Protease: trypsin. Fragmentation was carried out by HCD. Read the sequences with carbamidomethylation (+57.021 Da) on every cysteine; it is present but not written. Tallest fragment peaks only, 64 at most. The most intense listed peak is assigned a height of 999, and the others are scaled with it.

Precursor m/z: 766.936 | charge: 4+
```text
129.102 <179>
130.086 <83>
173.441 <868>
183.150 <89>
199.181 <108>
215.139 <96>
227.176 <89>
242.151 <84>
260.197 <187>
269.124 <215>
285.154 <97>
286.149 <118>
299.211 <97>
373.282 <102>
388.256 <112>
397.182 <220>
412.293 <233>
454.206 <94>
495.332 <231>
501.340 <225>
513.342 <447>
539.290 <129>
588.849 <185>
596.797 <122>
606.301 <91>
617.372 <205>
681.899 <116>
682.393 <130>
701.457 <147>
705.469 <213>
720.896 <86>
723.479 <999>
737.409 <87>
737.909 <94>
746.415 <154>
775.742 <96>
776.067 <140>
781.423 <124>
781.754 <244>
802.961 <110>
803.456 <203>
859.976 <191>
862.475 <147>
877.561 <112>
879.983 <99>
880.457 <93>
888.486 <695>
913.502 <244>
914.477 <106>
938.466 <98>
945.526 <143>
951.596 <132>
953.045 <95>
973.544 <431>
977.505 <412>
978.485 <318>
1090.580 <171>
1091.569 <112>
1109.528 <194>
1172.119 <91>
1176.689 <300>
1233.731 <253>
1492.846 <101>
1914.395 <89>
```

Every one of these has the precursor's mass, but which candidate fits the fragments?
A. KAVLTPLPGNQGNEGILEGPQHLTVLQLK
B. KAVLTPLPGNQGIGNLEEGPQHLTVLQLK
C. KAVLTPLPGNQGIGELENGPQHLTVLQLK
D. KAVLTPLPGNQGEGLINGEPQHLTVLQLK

B: KAVLTPLPGNQGIGNLEEGPQHLTVLQLK. Matched b and y ions per candidate: 17 for A, 21 for B, 18 for C and 15 for D.

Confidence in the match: 99%
Fragment matches: y_1-H2O+ at 129.102, y_1-NH3+ at 130.086, internal-LT at 215.139, internal-LQ at 242.151, y_2+ at 260.197, internal-PGN at 269.124, internal-IGN at 285.154, b_3+ at 299.211, y_3+ at 388.256, internal-PGNQ at 397.182, b_4+ at 412.293, internal-PGNQG at 454.206, b_5-H2O+ at 495.332, y_4+ at 501.340, b_5+ at 513.342, b_12++ at 588.849, y_11++ at 617.372, y_12++ at 681.899, y_6+ at 701.457, b_7-H2O+ at 705.469, b_7+ at 723.479, y_13-H2O++ at 737.409, y_13-NH3++ at 737.909, y_13++ at 746.415, y_22+++ at 781.423, y_22+++ 13C at 781.754, y_14++ at 802.961, y_14++ 13C at 803.456, y_15++ at 859.976, b_9+ at 877.561, y_16-NH3++ at 879.983, y_16++ at 888.486, y_8+ at 951.596, y_18++ at 973.544, b_12+ at 1176.689, y_11+ at 1233.731